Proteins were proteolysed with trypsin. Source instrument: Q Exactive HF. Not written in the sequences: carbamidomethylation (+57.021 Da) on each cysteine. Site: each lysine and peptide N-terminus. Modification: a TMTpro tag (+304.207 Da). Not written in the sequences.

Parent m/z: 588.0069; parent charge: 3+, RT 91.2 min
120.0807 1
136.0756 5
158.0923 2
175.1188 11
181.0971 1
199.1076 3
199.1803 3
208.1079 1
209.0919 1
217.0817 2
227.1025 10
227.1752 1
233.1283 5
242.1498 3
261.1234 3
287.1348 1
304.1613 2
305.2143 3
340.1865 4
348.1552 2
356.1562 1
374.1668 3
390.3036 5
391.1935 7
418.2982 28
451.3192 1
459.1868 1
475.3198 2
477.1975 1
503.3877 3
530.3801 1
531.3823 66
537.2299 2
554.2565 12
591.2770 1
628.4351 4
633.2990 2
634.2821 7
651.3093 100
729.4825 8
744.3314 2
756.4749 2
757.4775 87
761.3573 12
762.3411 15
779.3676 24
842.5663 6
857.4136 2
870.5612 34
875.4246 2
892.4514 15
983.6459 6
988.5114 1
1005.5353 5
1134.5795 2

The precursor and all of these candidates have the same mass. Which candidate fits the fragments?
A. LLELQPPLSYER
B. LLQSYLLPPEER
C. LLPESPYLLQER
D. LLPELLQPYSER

D; LLPELLQPYSER.

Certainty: 99%
Matched peaks: 136.0756: immonium Y, 158.0923: y1-NH3, 175.1188: y1, 199.1076: PE-CO internal, 199.1803: LL-CO internal, 209.0919: PE-H2O internal, 217.0817: SE internal, 227.1025: PE internal, 227.1752: LL internal, 233.1283: PY-CO internal, 242.1498: LQ internal, 261.1234: PY internal, 287.1348: y2-NH3, 304.1613: y2, 305.2143: whole tag, 340.1865: LPE internal, 348.1552: PYS internal, 374.1668: y3-NH3, 390.3036: a1, 391.1935: y3, 418.2982: b1, 477.1975: PYSE internal, 503.3877: a2, 531.3823: b2, 537.2299: y4-NH3, 554.2565: y4, 628.4351: b3, 633.2990: y5-H2O, 634.2821: y5-NH3, 651.3093: y5, 729.4825: a4, 757.4775: b4, 761.3573: y6-H2O, 762.3411: y6-NH3, 779.3676: y6, 842.5663: a5, 870.5612: b5, 875.4246: y7-NH3, 892.4514: y7, 983.6459: b6, 988.5114: y8-NH3, 1005.5353: y8, 1134.5795: y9